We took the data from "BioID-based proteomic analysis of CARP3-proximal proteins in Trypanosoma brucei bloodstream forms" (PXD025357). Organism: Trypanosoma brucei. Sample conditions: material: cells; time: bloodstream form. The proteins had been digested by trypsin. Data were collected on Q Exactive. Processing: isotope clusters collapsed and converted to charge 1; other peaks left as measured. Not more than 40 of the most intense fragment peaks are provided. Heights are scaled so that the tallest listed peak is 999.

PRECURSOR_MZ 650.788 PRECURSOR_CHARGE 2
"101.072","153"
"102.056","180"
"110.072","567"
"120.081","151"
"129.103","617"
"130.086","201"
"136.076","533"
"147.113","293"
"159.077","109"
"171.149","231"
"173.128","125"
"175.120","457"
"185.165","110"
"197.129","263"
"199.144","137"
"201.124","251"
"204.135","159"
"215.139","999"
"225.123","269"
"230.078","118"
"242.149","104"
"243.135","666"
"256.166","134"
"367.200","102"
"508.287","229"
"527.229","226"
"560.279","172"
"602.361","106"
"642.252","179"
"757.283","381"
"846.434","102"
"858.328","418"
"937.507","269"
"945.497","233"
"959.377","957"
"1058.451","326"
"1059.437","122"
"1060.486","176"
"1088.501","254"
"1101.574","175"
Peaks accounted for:
147.113: y1 +K
204.135: y2 +G
367.200: y3 +Y
527.229: y4 +C(cam)
642.252: y5 +D
757.283: y6 +D
858.328: y7 +T
959.377: y8 +T
1058.451: y9 +V
243.135: b2 +EL
129.103: y1-H2O
130.086: y1-NH3
225.123: b2-H2O
102.056: a1
215.139: a2
173.128: VT-CO internal
201.124: VT internal
136.076: imm. Y
Sequences that fit:
1) ELVTTDDC(cam)YGK, 0.99
Modified residues: carbamidomethylation on C8
Molecular formula: C54H85N13O22S
Theoretical neutral mass: 1299.5653 Da